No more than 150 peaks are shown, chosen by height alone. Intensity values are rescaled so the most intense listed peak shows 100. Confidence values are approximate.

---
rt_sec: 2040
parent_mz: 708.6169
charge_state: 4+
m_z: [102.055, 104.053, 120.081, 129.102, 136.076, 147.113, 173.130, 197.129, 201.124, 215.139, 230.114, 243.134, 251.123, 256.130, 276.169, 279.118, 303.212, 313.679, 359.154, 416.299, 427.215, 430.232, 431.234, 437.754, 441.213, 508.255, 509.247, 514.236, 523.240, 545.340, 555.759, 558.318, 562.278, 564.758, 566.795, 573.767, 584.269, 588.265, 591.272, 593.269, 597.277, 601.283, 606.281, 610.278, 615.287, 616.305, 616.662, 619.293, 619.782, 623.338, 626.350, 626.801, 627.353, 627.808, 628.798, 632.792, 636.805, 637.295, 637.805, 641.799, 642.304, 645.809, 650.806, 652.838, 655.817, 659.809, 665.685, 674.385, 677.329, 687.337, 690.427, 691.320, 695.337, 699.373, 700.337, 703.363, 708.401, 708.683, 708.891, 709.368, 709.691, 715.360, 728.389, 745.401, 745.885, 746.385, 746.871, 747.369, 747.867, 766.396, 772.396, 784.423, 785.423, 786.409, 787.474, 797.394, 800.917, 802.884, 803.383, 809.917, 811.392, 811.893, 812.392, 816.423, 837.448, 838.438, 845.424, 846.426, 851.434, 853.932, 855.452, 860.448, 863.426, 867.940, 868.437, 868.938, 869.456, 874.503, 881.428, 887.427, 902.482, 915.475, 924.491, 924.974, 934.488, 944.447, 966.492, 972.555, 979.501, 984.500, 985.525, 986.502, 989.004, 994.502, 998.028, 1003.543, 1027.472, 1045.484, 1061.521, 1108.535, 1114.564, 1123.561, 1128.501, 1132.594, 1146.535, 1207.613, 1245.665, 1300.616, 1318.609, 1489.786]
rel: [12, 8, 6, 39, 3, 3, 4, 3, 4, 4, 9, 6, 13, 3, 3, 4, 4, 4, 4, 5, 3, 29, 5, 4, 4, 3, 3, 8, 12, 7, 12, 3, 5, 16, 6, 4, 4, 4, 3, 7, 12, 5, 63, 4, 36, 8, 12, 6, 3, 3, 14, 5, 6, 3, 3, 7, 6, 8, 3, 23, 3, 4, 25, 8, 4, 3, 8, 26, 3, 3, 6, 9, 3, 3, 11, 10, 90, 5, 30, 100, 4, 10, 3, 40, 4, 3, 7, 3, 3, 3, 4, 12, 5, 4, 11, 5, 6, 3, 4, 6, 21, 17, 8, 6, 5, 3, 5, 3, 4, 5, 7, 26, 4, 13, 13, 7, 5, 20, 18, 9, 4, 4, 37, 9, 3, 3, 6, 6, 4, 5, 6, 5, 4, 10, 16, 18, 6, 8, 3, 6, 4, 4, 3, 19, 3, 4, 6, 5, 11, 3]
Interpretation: MMKAEELNKGFVNEIIEAGTPVPGEK
Probability correct: 90%
Competing matches: none in contention
Modified residues: none
Monoisotopic mass: 2830.4245 Da
Error: +4.9 ppm
Explained intensity: 24%
Bond coverage: 11 of 25
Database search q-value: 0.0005
Residues the ladder does not order: M1-E5, E6-F11, V12-N13, G19-T20, P21-V22, P23-E25
Explained peaks: 147.113 -> y1, 430.232 -> y4, 626.350 -> y6, 313.679 -> y6^2, 784.423 -> y8, 855.452 -> y9, 984.500 -> y10, 591.272 -> b5, 427.215 -> b11^3, 746.871 -> b13^2, 811.392 -> b14^2, 867.940 -> b15^2, 924.491 -> b16^2, 616.662 -> b16^3, 989.004 -> b17^2, 129.102 -> y1-H2O, 837.448 -> y9-H2O, 838.438 -> y9-NH3, 966.492 -> y10-H2O, 934.488 -> y18-NH3^2, 1114.564 -> b10-H2O, 802.884 -> b14-NH3^2, 915.475 -> b16-H2O^2, 102.055 -> E immonium, 104.053 -> M immonium, 120.081 -> F immonium, 431.234 -> y4 iso1, 627.353 -> y6 iso1, 747.369 -> b13^2 iso1, 747.867 -> b13^2 iso2, 785.423 -> y8 iso1, 803.383 -> b14-NH3^2 iso1, 811.893 -> b14^2 iso1, 812.392 -> b14^2 iso2, 868.437 -> b15^2 iso1, 868.938 -> b15^2 iso2
Probable second peptide in the scan: MFKTEPFIEESIEEIRK (3+, m/z 709.37): 279.118 -> b2, 303.212 -> y2, 416.299 -> y3, 545.340 -> y4, 674.385 -> y5, 787.474 -> y6, 874.503 -> y7, 881.428 -> b7, 1003.543 -> y8, 1123.561 -> b9, 1132.594 -> y9

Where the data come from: The study's record names Nitratidesulfovibrio vulgaris str. Hildenborough and Methanococcus maripaludis S2. Sample details: treatment: monoculture; material: whole cells; medium: CCMA medium, anaerobic, 37 °C; time: stationary phase. Digestion was done with trypsin. Fragment spectra were generated by HCD and measured on Orbitrap Exploris 480.